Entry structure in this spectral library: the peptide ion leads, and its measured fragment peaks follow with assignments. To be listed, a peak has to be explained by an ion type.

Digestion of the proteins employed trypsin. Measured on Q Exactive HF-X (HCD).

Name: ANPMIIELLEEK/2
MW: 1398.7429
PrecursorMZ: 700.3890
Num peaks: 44
104.0545 3 Imm-M
129.1041 9 y1-H2O
130.0881 5 y1-NH3
147.1149 13 y1
158.0947 8 a2
169.0632 27 b2-NH3
186.0900 52 b2
199.1832 7 int(II-CO)
201.1084 69 int(PM-CO)
212.1062 3 int(NP)
215.1425 4 int(IE-CO)
217.1396 6 int(MI-CO)
227.1784 7 int(II)
229.1038 100 int(PM)
243.1375 9 int(IE)
245.1333 4 int(MI)
255.1482 5 a3
258.1484 11 y2-H2O
266.1172 10 b3-NH3
276.1591 20 y2
283.1441 19 b3
342.1890 49 int(PMI)
356.2226 15 int(IIE)
387.1930 16 y3-H2O
397.1592 18 b4-NH3
405.2038 18 y3
414.1862 19 b4
455.2750 12 int(PMII)
469.3091 8 int(IIEL)
485.2659 6 int(ELLE)
510.2454 9 b5-NH3
518.2899 20 y4
527.2713 7 b5
584.3199 12 int(PMIIE)
607.8470 83 y10++
631.3752 24 y5
691.8751 3 precursor-NH3++
697.4072 14 int(PMIIEL)
742.4134 4 y6-H2O
760.4195 44 y6
873.5050 95 y7
986.5906 90 y8
1117.6316 34 y9
1214.6849 45 y10
P(correct): 99%

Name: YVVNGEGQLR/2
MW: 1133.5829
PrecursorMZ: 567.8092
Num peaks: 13
102.0568 12 Imm-E
136.0777 58 Imm-Y
175.1217 17 y1
235.1474 100 a2
263.1428 57 b2
387.1999 9 y7++
473.2904 17 y4
602.3367 10 y5
659.3564 31 y6
773.4027 58 y7
855.4376 16 y8-NH3
856.4361 17 y8-NH3 13C
872.4697 88 y8
P(correct): 99%

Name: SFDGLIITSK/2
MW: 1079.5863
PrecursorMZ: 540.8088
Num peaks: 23
120.0828 25 Imm-F
129.1044 7 y1-H2O
130.0882 3 y1-NH3
147.1149 8 y1
197.1315 3 int(IT-H2O)
199.1832 3 int(LI-CO)
207.1159 100 a2
215.1424 11 int(IT)
227.1789 2 int(LI)
234.1490 6 y2
235.1113 16 b2
263.1071 4 int(FD)
284.1995 4 int(GLI)
286.1450 8 int(DGL)
335.1971 17 y3
350.1399 5 b3
399.2299 8 int(DGLI)
448.2846 14 y4
502.2370 2 b5-H2O
561.3691 11 y5
731.4792 15 y7
828.4904 3 y8-H2O
846.5051 34 y8
P(correct): 99%

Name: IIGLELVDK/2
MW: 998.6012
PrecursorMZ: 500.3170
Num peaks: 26
129.1042 7 y1-H2O
130.0882 2 y1-NH3
143.1197 4 int(IG-CO)
147.1148 6 y1
171.1152 8 int(IG)
199.1833 100 a2
213.1627 1 int(LV)
215.1429 2 int(LE-CO)
227.1785 22 b2
243.1372 3 int(LE)
244.1347 1 y2-H2O
262.1435 11 y2
284.2005 6 b3
300.1598 14 int(GLE)
356.2226 1 int(LEL)
361.2133 10 y3
413.2453 15 int(IGLE)
443.7733 2 y8++
457.2355 1 int(ELVD)
474.2989 8 y4
526.3306 1 b5
585.3324 2 y5-H2O
603.3431 8 y5
716.4271 4 y6
773.4514 100 y7
886.5363 19 y8
P(correct): 99%